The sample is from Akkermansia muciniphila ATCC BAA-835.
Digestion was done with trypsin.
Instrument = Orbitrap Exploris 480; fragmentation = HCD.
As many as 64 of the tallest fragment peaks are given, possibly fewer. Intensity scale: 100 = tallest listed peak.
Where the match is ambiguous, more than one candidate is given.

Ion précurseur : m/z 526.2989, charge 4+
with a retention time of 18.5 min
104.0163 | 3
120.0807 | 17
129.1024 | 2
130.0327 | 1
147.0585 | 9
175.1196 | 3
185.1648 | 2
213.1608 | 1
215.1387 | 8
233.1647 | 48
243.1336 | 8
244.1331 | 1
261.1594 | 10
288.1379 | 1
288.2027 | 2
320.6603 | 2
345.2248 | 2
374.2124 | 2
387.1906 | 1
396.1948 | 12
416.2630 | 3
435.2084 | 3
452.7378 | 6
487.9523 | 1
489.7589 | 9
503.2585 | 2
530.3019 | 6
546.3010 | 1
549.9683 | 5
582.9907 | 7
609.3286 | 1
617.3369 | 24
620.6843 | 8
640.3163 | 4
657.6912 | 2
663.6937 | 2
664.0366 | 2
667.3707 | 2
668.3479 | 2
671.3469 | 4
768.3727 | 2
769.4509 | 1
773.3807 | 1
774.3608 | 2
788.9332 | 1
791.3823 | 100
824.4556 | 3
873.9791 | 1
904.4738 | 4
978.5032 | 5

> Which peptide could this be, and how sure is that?
1) LEIVADKNKIPLQHEAAGR (confidence 99%)

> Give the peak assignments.
y9^2 = 489.76 | a2 = 215.14 | b2 = 243.13 | y17^3 = 620.68 | y16^3 = 582.99 | y9 = 978.50 | y15^3 = 549.97 | y6 = 640.32 | y1 = 175.12 | y15^2 = 824.46 | y5 = 503.26 | y6^2 = 320.66 | y7 = 768.37 | y18^3 = 663.69 | y4 = 374.21 | y12^2 = 667.37 | y16^2 = 873.98 | b7 = 769.45 | y13^3 = 487.95 | y14^2 = 788.93 | y10^2 = 546.30

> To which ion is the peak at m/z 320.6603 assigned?
m/z 320.6603 is assigned as y6^2, that is, the last 6 residues (HEAAGR), charge 2+.

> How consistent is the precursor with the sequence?
A theoretical m/z of 526.2984 puts the error at +1.0 ppm.